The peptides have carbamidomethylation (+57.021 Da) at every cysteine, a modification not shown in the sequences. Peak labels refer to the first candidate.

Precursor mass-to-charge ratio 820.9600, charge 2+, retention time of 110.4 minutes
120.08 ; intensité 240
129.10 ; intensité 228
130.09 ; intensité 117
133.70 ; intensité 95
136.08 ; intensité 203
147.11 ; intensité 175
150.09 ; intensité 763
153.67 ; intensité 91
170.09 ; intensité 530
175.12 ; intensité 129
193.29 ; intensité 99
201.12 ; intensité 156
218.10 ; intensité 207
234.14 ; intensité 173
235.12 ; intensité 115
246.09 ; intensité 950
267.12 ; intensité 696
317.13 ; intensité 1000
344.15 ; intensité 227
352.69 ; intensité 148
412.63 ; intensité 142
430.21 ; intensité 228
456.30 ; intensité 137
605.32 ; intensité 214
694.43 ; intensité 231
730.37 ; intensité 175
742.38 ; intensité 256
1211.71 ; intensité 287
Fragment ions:
147.11 → y1 +K
234.14 → y2 +S
694.43 → y6
1211.71 → y10
246.09 → b2 +NM
317.13 → b3 +A
430.21 → b4 +L
129.10 → y1-H2O
130.09 → y1-NH3
218.10 → a2
201.12 → LS internal
235.12 → PH internal
120.08 → immonium F
Assignment: NMALELFKPHLLSK
Match probability: 0.90
Mods: none; Monoisotopic mass: 1639.9120 Da; Explained intensity: 51%; Bond coverage: 6 of 13; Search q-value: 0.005; Organism: Helicobacter pylori; Observed mass: 1639.905 Da; Stretches of unproven order: N1-M2, E5-K8, P9-L12

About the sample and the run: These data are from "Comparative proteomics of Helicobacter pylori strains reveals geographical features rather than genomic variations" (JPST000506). Conditions of this sample: organism: Helicobacter pylori. Enzymatic digestion was performed using trypsin.